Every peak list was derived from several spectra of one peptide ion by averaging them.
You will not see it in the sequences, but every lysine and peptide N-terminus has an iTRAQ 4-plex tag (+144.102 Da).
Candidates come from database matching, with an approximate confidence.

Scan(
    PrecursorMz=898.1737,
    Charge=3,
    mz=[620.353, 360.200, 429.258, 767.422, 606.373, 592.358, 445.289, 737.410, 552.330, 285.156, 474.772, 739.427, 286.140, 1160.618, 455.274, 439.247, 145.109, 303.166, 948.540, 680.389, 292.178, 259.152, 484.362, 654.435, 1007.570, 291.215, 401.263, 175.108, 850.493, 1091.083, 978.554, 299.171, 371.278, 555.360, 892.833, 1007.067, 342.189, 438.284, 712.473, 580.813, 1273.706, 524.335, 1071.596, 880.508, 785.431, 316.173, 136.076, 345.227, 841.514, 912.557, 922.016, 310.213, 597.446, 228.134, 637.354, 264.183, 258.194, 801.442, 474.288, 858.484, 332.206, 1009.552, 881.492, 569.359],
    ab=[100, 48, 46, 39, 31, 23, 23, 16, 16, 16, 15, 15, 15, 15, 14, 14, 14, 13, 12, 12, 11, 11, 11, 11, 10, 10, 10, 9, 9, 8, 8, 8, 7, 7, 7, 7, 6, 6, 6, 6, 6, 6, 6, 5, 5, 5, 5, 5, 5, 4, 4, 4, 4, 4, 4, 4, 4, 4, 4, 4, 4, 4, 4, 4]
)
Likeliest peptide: FFLQGIQLNTILPDARDPAFK (0.99)
Calculated mass: 2691.4992 Da; Share of listed intensity explained: 32%; Bond coverage: 14 of 20; Order not fixed by the main ion series: N9-I11, P13-D14, A15-D17, P18-A19
What each peak is: y1+ +K = 291.22, y2+ +F = 438.28, y4+ +PA = 606.37, y7+ +ARD = 948.54, y7++ = 474.77, y9+ +PD = 1160.62, y9++ = 580.81, y10+ +L = 1273.71, y10++ = 637.35, y13++ +NTI = 801.44, y15++ +QL = 922.02, y17++ +GI = 1007.07, b1+ +F = 292.18, b2+ +F = 439.25, b3+ +L = 552.33, b4+ +Q = 680.39, b5+ +G = 737.41, b6+ +I = 850.49, b7+ +Q = 978.55, a1+ = 264.18, a3+ = 524.34, int. LQG = 299.17, tag ion = 145.11, y17++ isotope = 1007.57

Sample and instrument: In terms of species, the sample is from Plasmodium falciparum. Acquired with HCD fragmentation.